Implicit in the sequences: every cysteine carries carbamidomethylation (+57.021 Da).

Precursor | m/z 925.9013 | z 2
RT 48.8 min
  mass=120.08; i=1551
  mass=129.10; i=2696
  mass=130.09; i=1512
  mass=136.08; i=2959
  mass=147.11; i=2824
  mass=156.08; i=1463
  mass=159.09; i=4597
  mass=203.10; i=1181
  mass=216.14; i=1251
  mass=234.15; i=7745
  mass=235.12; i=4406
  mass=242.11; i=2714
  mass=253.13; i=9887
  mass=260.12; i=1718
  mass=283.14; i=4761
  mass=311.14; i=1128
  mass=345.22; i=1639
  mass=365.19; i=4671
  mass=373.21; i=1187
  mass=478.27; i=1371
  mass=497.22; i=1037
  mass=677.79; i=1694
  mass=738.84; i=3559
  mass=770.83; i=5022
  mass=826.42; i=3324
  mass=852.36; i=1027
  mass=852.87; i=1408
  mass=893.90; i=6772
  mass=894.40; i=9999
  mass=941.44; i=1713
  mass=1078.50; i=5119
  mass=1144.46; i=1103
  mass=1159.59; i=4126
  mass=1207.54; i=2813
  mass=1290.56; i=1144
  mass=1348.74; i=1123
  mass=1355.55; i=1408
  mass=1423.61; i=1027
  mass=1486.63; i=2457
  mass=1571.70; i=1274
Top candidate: FYWM[+15.9949]EHDGGSFLMSK - confident
Error: +4.1 ppm
Source protein: Fatty-acid amide hydrolase 2 (FAAH2, Q6GMR7)
Position in protein: 307-321
Protein's organism: Homo sapiens
Precursor neutral mass: 1849.788 Da
Ions assigned: immonium F (120.08); y1-H2O+ (129.10); y1-NH3+ (130.09); immonium Y (136.08); y1+ (147.11); immonium W (159.09); y2-H2O+ (216.14); y2+ (234.15); a2+ (283.14); b2+ (311.14); y3+ (365.19); y4+ (478.27); b3+ (497.22); y12++ (677.79); y13-CH4SO++ (738.84); y13++ (770.83); y8+ (826.42); y14++ (852.36); parent-CH4SO++ (893.90); parent-CH4SO++ isotope (894.40); y9+ (941.44); y10+ (1078.50); y11+ (1207.54); b12+ (1486.63)

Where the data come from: The sample was prepared from Homo sapiens. Digestion protease: trypsin. Fragmentation | HCD.